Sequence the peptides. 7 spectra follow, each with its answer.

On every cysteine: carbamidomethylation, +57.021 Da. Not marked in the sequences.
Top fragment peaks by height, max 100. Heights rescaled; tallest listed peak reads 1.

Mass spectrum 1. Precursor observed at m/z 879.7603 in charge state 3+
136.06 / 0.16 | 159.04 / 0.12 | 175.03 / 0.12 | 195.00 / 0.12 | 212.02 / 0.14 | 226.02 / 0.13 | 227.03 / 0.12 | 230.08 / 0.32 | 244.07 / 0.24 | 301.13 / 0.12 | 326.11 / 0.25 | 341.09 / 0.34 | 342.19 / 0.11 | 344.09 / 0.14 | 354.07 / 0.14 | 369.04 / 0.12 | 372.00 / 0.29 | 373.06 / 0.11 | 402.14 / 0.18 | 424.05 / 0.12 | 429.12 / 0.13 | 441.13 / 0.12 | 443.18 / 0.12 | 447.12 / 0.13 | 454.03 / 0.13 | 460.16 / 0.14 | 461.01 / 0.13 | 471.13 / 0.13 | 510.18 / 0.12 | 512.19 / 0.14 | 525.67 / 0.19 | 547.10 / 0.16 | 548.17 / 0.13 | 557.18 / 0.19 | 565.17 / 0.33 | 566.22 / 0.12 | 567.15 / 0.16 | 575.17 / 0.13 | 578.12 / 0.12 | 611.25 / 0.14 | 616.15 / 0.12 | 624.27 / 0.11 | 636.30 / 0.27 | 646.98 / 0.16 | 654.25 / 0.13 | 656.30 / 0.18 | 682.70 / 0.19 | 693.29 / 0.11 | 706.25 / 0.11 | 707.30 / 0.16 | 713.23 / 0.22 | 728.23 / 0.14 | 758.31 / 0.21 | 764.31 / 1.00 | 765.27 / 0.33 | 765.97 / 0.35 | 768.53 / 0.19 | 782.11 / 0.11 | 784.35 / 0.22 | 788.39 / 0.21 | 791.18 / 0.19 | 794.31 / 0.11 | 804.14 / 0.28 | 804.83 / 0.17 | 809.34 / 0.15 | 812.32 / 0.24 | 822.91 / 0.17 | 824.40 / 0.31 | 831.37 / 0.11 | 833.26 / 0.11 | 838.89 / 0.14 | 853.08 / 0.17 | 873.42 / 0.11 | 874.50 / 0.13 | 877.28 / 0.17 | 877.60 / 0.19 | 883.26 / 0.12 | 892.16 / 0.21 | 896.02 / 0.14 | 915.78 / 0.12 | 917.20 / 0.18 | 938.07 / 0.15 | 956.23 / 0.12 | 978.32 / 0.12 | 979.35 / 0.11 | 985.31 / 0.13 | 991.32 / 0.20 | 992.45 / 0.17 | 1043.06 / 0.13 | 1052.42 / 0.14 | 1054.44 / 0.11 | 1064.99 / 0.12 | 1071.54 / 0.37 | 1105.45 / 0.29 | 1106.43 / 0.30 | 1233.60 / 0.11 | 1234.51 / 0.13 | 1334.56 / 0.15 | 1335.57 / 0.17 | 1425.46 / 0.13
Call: TQTDFPIDWAQTQNNLGAAYINR (near certain, 99%)
Modifications: none; Precursor mass error: -1.1 ppm; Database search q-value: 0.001; Observed mass: 2636.259 Da; Order taken from the database: T1-Q2, T3-Q11, I21-N22
Explained peaks:
- y1 +R, 175.03
- y3 +IN, 402.14
- y4 +Y, 565.17
- y5 +A, 636.30
- y6 +A, 707.30
- y7 +G, 764.31
- y8 +L, 877.60
- y9 +N, 991.32
- y10 +N, 1105.45
- y11 +Q, 1233.60
- y12 +T, 1334.56
- b2 +TQ, 230.08
- b2-H2O, 212.02
- b4-NH3, 429.12
- b5-H2O, 575.17
- Imm-Y, 136.06
- Imm-W, 159.04
- y4 isotope, 566.22
- y7 isotope, 765.27

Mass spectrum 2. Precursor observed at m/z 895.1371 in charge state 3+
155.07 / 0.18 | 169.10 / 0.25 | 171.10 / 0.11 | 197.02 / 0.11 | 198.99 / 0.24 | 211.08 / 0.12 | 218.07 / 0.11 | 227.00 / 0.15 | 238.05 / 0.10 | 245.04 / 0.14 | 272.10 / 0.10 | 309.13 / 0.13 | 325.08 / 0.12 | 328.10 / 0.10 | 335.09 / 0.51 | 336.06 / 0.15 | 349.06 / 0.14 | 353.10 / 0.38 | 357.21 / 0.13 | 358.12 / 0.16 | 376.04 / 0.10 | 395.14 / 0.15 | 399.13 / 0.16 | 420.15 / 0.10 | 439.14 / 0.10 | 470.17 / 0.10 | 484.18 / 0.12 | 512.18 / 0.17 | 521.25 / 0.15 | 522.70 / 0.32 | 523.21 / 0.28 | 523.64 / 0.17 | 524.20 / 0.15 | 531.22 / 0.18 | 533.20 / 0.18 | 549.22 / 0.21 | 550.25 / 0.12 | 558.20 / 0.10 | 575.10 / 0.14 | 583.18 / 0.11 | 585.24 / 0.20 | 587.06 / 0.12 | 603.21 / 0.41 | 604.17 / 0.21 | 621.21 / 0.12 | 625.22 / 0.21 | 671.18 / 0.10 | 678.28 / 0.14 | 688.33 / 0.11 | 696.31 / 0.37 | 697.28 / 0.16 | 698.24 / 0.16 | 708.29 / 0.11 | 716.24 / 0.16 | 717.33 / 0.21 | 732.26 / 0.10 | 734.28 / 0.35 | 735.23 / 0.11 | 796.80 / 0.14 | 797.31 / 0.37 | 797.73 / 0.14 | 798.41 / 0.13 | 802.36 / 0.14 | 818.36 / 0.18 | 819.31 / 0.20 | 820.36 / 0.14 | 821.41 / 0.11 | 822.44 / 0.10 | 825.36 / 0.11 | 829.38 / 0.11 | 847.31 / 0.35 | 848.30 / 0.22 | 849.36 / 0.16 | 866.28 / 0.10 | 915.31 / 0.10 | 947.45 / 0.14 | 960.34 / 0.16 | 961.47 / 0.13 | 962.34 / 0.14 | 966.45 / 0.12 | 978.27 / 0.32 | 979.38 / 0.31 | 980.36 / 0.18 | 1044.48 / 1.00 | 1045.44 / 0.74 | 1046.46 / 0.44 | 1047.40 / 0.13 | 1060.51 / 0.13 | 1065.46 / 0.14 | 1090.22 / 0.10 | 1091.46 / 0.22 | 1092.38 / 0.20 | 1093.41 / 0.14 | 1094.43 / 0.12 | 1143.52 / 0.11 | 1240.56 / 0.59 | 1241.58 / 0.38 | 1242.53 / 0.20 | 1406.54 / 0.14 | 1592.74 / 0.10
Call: MDDKLMLMIPGPTPVPETALLAMAK (near certain, 99%)
Modifications: none; Precursor mass error: +1.0 ppm; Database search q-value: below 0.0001; Observed mass: 2682.389 Da; Order taken from the database: M1-L5, P10-T13, A19-L20, A24-K25
Explained peaks:
- y2 +AK, 218.07
- y3 +M, 349.06
- y4 +A, 420.15
- y5 +L, 533.20
- y7 +AL, 717.33
- y8 +T, 818.36
- y9 +E, 947.45
- y10 +P, 1044.48
- y10++, 522.70
- y11 +V, 1143.52
- y12 +P, 1240.56
- y16, 1592.74
- y16++, 797.31
- b5, 603.21
- b6 +M, 734.28
- b7 +L, 847.31
- b8 +M, 978.27
- b9 +I, 1091.46
- b6-H2O, 716.24
- b8-H2O, 960.34
- a7, 819.31
- b5 isotope, 604.17
- b6 isotope, 735.23
- b7 isotope, 848.30
- y10 isotope, 1045.44
- y12 isotope, 1241.58

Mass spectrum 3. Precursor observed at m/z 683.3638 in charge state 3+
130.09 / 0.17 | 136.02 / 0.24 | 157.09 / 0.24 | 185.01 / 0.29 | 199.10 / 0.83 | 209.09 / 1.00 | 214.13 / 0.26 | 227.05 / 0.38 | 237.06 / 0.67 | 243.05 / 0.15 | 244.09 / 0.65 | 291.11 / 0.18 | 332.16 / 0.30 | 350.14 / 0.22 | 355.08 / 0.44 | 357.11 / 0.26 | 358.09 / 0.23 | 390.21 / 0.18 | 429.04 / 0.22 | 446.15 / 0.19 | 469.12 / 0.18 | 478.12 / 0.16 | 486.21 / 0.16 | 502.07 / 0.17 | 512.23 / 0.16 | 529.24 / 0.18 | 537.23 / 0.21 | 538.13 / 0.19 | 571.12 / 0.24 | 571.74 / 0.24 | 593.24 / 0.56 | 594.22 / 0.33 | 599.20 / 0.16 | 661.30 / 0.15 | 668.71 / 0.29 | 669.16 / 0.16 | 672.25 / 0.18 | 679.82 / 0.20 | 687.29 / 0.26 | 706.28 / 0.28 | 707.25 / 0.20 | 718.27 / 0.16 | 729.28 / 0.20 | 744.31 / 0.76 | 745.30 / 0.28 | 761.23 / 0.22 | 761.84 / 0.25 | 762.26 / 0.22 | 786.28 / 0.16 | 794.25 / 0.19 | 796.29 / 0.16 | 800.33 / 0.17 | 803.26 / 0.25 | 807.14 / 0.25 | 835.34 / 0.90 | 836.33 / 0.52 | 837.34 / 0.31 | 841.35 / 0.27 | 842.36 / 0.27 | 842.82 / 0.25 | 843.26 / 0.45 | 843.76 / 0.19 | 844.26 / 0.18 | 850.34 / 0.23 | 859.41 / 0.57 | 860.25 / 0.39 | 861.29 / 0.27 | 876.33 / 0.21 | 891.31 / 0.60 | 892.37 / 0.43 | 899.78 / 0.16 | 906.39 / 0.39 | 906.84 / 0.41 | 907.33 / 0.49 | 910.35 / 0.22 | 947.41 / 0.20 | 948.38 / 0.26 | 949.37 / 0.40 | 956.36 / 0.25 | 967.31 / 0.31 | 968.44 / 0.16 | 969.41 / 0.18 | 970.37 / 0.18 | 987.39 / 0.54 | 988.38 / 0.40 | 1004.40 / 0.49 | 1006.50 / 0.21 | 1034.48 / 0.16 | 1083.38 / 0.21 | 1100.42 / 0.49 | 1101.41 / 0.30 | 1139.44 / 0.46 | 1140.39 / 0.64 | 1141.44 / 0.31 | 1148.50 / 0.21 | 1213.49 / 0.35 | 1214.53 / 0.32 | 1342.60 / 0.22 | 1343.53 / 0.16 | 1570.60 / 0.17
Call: HVIQDIELLQDSQREPK (near certain, 99%)
Modifications: none; Precursor mass error: -0.1 ppm; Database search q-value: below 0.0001; Observed mass: 2047.070 Da; Order taken from the database: H1-V2, S12-Q13, R14-E15, P16-K17
Explained peaks:
- y2 +PK, 244.09
- y4 +RE, 529.24
- y6 +SQ, 744.31
- y7 +D, 859.41
- y8 +Q, 987.39
- y9 +L, 1100.42
- y10 +L, 1213.49
- y11 +E, 1342.60
- y11++, 672.25
- y13 +DI, 1570.60
- y14++ +Q, 850.34
- y15++ +I, 906.84
- b2 +HV, 237.06
- b3 +I, 350.14
- b4 +Q, 478.12
- b5 +D, 593.24
- b6 +I, 706.28
- b7 +E, 835.34
- b8 +L, 948.38
- y2-NH3, 227.05
- y4-NH3, 512.23
- y7-NH3, 842.36
- y8-H2O, 969.41
- b3-H2O, 332.16
- b12-H2O++, 687.29
- a2, 209.09
- y6 isotope, 745.30
- b7 isotope, 836.33
- y7 isotope, 860.25
- y8 isotope, 988.38
- y9 isotope, 1101.41
- y10 isotope, 1214.53
- y11 isotope, 1343.53

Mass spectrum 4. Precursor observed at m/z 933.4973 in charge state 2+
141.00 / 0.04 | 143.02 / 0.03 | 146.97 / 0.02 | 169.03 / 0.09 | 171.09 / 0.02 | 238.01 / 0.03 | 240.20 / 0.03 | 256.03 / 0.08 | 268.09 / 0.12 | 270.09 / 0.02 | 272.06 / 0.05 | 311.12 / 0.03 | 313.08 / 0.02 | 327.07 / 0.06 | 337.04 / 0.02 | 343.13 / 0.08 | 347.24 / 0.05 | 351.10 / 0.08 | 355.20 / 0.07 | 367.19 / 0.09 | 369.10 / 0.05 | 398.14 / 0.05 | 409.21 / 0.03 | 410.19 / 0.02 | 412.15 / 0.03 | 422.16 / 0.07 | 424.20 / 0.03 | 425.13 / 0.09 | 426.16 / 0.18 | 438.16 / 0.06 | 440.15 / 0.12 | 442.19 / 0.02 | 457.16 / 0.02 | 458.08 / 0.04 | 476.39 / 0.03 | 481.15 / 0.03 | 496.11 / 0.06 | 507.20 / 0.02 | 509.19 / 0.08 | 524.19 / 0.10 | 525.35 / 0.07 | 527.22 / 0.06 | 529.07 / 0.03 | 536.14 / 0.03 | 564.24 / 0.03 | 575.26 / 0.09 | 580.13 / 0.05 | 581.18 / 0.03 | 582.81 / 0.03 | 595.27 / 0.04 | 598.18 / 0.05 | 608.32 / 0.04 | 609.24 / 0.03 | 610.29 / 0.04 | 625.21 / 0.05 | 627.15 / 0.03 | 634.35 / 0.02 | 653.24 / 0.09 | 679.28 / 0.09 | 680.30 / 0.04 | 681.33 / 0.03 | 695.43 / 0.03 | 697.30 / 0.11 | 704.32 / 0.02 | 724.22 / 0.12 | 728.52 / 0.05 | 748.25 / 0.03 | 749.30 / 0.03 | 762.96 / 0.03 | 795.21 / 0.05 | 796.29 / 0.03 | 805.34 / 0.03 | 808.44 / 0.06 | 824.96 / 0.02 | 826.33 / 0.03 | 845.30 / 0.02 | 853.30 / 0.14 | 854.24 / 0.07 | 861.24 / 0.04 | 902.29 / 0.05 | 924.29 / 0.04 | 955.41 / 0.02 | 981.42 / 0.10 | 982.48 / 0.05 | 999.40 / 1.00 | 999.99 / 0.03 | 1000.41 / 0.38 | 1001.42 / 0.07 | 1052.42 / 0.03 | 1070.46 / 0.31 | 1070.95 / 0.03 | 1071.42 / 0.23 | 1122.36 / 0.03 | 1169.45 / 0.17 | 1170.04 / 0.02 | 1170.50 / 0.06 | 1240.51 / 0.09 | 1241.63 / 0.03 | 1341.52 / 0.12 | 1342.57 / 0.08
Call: VASPAVTAVAPPTEVEAEK (near certain, 99%)
Modifications: none; Precursor mass error: +1.0 ppm; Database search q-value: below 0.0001; Observed mass: 1864.980 Da; Order taken from the database: V1-A2, S3-P4, V15-E16, A17-E18
Explained peaks:
- y1 +K, 146.97
- y3 +AE, 347.24
- y5 +VE, 575.26
- y6 +E, 704.32
- y7 +T, 805.34
- y8 +P, 902.29
- y9 +P, 999.40
- y10 +A, 1070.46
- y11 +V, 1169.45
- y12 +A, 1240.51
- y13 +T, 1341.52
- b2 +VA, 171.09
- b4 +SP, 355.20
- b5 +A, 426.16
- b8 +VTA, 697.30
- y9-H2O, 981.42
- y10-H2O, 1052.42
- b4-H2O, 337.04
- b6-H2O, 507.20
- b7-H2O, 608.32
- b8-H2O, 679.28
- a2, 143.02
- a4, 327.07
- a5, 398.14
- a7, 598.18
- y12 isotope, 1241.63
- y13 isotope, 1342.57

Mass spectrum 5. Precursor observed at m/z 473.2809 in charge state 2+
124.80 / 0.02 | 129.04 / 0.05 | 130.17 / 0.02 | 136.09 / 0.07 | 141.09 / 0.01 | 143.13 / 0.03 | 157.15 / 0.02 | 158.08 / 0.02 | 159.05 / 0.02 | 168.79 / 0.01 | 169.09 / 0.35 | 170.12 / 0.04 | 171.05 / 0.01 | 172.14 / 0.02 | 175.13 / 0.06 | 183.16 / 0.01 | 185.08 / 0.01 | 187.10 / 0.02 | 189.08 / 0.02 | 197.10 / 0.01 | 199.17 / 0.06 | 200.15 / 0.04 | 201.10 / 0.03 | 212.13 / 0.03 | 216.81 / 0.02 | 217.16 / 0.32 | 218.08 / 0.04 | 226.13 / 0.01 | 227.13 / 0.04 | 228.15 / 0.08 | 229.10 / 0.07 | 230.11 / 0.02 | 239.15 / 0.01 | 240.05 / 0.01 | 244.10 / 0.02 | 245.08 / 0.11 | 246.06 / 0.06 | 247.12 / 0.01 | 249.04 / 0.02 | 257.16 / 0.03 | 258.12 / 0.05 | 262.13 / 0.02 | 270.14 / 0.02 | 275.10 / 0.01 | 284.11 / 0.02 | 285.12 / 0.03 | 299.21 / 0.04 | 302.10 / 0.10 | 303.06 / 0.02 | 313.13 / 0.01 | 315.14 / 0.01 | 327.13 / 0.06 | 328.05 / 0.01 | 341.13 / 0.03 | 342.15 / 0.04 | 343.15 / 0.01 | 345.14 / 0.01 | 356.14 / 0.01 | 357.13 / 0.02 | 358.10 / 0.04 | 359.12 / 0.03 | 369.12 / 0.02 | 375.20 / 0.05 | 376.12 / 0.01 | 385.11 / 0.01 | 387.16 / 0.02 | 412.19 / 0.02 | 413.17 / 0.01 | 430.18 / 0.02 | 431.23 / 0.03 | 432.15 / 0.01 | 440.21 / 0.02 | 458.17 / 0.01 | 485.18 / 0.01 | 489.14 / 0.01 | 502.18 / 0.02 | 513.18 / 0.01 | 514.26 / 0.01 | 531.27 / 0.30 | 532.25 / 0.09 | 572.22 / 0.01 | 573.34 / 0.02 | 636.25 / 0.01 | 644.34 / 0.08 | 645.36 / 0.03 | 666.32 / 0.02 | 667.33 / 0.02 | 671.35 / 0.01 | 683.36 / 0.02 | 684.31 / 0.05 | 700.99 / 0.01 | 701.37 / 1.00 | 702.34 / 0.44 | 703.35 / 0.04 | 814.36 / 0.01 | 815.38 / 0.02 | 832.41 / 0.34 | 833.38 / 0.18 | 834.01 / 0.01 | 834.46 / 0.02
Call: IMGLGVISR (near certain, 99%)
Modifications: none; Precursor mass error: -0.5 ppm; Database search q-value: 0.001; Observed mass: 944.547 Da; Order taken from the database: G5-V6
Explained peaks:
- y1 +R, 175.13
- y2 +S, 262.13
- y3 +I, 375.20
- y5 +GV, 531.27
- y6 +L, 644.34
- y7 +G, 701.37
- y8 +M, 832.41
- b2 +IM, 245.08
- b3 +G, 302.10
- y1-NH3, 158.08
- y3-NH3, 358.10
- y7-H2O, 683.36
- b2-H2O, 227.13
- a2, 217.16
- y3 isotope, 376.12
- y5 isotope, 532.25
- y6 isotope, 645.36
- y7 isotope, 702.34
- y8 isotope, 833.38

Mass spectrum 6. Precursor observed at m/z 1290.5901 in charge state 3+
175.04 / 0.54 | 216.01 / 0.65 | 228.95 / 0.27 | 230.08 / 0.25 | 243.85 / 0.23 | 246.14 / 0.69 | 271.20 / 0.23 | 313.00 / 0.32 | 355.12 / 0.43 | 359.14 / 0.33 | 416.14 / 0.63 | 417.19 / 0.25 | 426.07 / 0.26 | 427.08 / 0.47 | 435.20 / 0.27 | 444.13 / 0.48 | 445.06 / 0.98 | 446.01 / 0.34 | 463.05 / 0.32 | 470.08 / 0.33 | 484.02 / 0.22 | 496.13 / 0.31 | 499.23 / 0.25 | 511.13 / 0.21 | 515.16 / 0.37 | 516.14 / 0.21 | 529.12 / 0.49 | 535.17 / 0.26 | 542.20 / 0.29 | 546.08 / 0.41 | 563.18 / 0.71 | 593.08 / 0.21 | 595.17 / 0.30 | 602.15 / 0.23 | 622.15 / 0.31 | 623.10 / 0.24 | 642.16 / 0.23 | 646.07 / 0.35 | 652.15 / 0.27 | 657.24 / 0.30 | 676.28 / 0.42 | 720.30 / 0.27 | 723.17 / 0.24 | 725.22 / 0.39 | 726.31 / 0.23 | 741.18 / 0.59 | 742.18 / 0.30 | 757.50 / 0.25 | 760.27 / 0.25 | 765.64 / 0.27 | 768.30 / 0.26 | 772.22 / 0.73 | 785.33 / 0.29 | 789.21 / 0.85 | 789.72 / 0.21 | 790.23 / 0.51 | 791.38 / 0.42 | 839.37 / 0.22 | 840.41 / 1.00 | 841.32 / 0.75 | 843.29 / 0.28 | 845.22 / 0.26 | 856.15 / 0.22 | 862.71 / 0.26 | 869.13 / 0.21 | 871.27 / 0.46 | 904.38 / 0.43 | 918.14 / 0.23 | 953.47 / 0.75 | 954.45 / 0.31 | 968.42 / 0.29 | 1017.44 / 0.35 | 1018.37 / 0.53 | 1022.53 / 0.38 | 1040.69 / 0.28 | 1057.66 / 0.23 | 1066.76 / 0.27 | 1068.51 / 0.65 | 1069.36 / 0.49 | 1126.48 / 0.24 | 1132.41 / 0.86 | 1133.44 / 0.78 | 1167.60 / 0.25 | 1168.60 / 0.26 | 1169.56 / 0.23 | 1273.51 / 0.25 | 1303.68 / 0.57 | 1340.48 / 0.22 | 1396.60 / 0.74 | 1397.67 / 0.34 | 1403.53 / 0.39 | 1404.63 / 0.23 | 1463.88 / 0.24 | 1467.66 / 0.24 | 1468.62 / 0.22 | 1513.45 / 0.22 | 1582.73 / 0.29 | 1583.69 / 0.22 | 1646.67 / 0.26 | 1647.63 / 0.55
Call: TNNDTQDPEQASNNFLSSFLDAGGDVDINNLM(+15.99)GIAR (near certain, 99%)
Modifications: oxidation on M32; Precursor mass error: +1.0 ppm; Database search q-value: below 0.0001; Observed mass: 3868.748 Da; Order taken from the database: T1-N2, N3-D4, Q6-D7, P8-L20, D21-G23, G24-V26
Explained peaks:
- y1 +R, 175.04
- y2 +A, 246.14
- y3 +I, 359.14
- y4 +G, 416.14
- y5 +M(+15.99), 563.18
- y6 +L, 676.28
- y8 +NN, 904.38
- y9 +I, 1017.44
- y10 +D, 1132.41
- y13 +GDV, 1403.53
- y16 +DAG, 1646.67
- b2 +TN, 216.01
- b4 +ND, 445.06
- b5 +T, 546.08
- b7 +QD, 789.21
- y2-NH3, 228.95
- b3-NH3, 313.00
- b4-H2O, 427.08
- b5-NH3, 529.12
- b8-NH3, 869.13
- b7-NH3 or y7-H2O, 772.22
- y4 isotope, 417.19
- b4 isotope, 446.01
- y10 isotope, 1133.44
- y13 isotope, 1404.63

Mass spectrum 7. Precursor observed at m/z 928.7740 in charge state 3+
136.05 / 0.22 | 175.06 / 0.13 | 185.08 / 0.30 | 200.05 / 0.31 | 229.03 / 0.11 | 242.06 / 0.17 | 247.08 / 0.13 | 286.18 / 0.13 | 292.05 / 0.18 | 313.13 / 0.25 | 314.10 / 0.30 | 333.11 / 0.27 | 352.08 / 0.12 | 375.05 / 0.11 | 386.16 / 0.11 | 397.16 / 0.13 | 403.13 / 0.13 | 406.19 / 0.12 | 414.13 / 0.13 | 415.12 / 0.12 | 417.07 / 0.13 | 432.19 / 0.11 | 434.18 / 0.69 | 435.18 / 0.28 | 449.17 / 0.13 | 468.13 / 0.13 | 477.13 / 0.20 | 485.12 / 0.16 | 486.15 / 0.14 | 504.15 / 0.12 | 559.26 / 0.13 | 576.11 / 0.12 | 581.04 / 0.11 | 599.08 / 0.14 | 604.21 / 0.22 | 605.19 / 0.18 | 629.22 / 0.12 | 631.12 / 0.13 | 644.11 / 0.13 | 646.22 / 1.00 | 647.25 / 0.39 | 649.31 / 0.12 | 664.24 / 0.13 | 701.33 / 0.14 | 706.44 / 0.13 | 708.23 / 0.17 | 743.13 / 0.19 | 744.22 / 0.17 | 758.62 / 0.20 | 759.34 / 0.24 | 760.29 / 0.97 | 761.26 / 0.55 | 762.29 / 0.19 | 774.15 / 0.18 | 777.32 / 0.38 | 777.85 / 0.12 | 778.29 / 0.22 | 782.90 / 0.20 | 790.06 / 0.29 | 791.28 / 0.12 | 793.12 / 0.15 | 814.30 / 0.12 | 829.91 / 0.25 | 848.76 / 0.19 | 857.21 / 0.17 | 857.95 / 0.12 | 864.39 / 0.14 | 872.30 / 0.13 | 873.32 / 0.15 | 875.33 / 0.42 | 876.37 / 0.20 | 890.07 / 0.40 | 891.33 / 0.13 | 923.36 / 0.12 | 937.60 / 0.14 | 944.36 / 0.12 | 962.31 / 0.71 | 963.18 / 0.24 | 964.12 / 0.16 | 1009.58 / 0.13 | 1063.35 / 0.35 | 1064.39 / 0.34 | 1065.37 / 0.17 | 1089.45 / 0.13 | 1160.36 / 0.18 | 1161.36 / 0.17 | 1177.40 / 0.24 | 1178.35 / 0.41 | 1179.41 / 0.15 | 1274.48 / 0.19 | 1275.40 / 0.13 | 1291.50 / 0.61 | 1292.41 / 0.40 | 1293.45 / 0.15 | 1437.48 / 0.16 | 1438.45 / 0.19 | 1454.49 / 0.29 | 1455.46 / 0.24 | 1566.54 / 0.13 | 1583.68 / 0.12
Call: LAEYQTAIAQIQYNNTSDNPDTSAR (near certain, 99%)
Modifications: none; Precursor mass error: +0.1 ppm; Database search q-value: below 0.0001; Observed mass: 2783.300 Da; Order taken from the database: L1-A2, Q5-A7, I8-Q10, I11-Q12, P20-D21, S23-A24
Explained peaks:
- y1 +R, 175.06
- y3 +SA, 333.11
- y4 +T, 434.18
- y6 +PD, 646.22
- y7 +N, 760.29
- y8 +D, 875.33
- y9 +S, 962.31
- y10 +T, 1063.35
- y11 +N, 1177.40
- y12 +N, 1291.50
- y13 +Y, 1454.49
- b2 +LA, 185.08
- b3 +E, 314.10
- b4 +Y, 477.13
- b7 +QTA, 777.32
- b10 +IAQ, 1089.45
- y2-NH3, 229.03
- y6-NH3, 629.22
- y11-NH3, 1160.36
- y12-NH3, 1274.48
- y13-NH3, 1437.48
- b7-H2O, 759.34
- b8-NH3, 873.32
- a3, 286.18
- a4, 449.17
- y9-H2O or b9-NH3, 944.36
- Imm-Y, 136.05
- y4 isotope, 435.18
- y6 isotope, 647.25
- y7 isotope, 761.26
- y8 isotope, 876.37
- y9 isotope, 963.18
- y12-NH3 isotope, 1275.40
- y12 isotope, 1292.41
- y13 isotope, 1455.46

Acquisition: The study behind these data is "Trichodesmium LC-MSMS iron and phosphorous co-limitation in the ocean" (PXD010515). In terms of species, the sample is from Trichodesmium erythraeum IMS101. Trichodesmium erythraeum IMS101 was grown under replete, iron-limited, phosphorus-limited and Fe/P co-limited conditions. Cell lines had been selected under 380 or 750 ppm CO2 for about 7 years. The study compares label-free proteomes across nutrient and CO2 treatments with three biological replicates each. Enzyme used for proteolysis: trypsin. Instrument | Orbitrap Fusion. Low-resolution MS/MS; allow 0.5 m/z on fragment masses.